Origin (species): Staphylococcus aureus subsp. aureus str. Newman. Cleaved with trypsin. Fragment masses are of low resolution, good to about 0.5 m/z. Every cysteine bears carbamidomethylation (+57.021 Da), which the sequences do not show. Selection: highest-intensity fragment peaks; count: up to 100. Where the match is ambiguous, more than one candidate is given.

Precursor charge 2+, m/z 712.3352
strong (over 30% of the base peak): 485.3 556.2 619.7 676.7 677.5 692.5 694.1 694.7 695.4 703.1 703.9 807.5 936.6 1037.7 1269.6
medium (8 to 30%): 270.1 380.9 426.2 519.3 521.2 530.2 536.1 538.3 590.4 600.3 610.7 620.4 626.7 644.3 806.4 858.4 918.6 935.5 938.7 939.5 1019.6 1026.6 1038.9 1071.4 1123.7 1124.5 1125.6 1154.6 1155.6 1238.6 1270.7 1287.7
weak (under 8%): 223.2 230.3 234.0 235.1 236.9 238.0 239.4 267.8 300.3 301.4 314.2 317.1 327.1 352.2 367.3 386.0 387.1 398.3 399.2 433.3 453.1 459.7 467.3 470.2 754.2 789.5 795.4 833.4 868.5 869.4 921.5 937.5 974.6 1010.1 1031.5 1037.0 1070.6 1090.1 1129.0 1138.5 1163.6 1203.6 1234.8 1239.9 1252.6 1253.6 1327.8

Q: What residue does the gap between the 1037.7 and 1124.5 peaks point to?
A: That is a gap of 86.8, so it matches serine (S) (residue mass 87.0).

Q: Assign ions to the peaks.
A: 270.1 y2 | 300.3 b3 | 387.1 b4 | 398.3 y3 | 467.3 y4-H2O | 470.2 b5-H2O | 485.3 y4 | 519.3 y9++ | 538.3 y5-H2O | 556.2 y5 | 600.3 b6-NH3 | 619.7 y11++ | 676.7 y12++ | 692.5 y6 | 703.1 prec-H2O++ | 789.5 y7-H2O | 807.5 y7 | 868.5 b8 | 869.4 b8 13C | 918.6 y8-H2O | 921.5 b9-H2O | 936.6 y8 | 937.5 y8 13C | 939.5 b9 | 1019.6 y9-H2O | 1026.6 b10 | 1037.7 y9 | 1038.9 y9 13C | 1124.5 y10 | 1125.6 y10 13C | 1154.6 b11 | 1155.6 b11 13C | 1238.6 y11 | 1252.6 b12-NH3 | 1253.6 b12-NH3 13C | 1269.6 b12 | 1270.7 b12 13C

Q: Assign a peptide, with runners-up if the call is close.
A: ANNSTEDK(+8)ASQDK(+8) - 0.99

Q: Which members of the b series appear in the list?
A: b3, b4, b8, b9, b10, b11 and b12.